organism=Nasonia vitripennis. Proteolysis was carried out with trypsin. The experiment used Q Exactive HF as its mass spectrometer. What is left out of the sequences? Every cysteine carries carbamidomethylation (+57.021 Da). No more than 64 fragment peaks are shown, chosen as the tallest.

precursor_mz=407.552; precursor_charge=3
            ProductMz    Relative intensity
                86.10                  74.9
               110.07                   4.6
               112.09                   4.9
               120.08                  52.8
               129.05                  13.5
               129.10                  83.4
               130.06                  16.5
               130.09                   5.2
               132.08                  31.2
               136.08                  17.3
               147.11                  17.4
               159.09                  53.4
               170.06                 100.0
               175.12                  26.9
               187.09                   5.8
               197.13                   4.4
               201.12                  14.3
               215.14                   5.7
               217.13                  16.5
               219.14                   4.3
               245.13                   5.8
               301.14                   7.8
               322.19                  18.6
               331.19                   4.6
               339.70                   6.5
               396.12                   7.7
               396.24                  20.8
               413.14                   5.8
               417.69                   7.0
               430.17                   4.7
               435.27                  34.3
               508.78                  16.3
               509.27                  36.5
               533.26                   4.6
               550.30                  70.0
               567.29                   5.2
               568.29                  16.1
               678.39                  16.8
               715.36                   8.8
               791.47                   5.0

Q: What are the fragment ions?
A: 175.12 y1, 322.19 y2, 435.27 y3, 550.30 y4, 678.39 y5, 339.70 y5(2+), 791.47 y6, 396.24 y6(2+), 430.17 b3, 331.19 y5-NH3(2+), 508.78 y8-H2O(2+), 509.27 y8-NH3(2+), 413.14 b3-NH3, 86.10 imm(L/I), 112.09 imm(R-NH3), 120.08 imm(F), 159.09 imm(W)

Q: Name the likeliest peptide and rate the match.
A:
#1 WQDLKDLFR (almost certain)

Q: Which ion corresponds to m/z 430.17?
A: m/z 430.17 is labelled b3, which refers to the first 3 residues (WQD), charge 1+.

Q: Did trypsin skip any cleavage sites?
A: The missed-cleavage count is 1, with no cut after K5.

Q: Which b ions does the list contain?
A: b3.

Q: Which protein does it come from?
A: RRM domain-containing protein (A0A7M7Q717), residues 73 to 81 (shared; other genes: 5).